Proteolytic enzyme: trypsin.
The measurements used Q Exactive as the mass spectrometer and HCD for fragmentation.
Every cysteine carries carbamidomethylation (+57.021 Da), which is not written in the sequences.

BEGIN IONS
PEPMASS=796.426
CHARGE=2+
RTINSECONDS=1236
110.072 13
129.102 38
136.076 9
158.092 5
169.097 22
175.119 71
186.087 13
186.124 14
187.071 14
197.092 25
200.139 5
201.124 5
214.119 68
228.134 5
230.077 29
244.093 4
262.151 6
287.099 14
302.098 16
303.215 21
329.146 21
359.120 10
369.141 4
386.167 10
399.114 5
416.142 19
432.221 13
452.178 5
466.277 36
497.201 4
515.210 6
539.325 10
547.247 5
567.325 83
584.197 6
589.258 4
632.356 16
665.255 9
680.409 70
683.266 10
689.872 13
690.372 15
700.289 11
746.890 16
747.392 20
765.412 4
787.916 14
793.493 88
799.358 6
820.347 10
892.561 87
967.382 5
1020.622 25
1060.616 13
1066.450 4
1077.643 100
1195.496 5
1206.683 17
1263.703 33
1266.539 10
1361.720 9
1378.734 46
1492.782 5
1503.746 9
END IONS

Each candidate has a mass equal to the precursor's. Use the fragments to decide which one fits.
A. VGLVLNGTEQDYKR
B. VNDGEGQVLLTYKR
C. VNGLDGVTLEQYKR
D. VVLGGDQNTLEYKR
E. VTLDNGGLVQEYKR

B
For the b and y ions, the match counts are 5 for A, 23 for B, 8 for C, 5 for D and 6 for E.

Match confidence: secure
Peaks accounted for: Y immonium 136.076, y1-17 158.092, y1 175.119, internal GQ 186.087, a2 186.124, internal GE 187.071, b2-17 197.092, internal QV-28 200.139, b2 214.119, internal QV 228.134, internal ND 230.077, internal GEG 244.093, internal NDG 287.099, internal DGE 302.098, y2 303.215, b3 329.146, internal DGEG 359.120, b4-17 369.141, b4 386.167, internal NDGE 416.142, y3 466.277, b5-18 497.201, b5 515.210, y9^2+ 539.325, y4 567.325, y11^2+ 632.356, y5 680.409, b7-17 683.266, y12^2+ 689.872, y12^2+ 13C 690.372, b7 700.289, y13^2+ 746.890, y13^2+ 13C 747.392, precursor-17^2+ 787.916, y6 793.493, b8 799.358, y7 892.561, y8 1020.622, y9-17 1060.616, y9 1077.643, y10 1206.683, y11 1263.703, y12 1378.734, y13 1492.782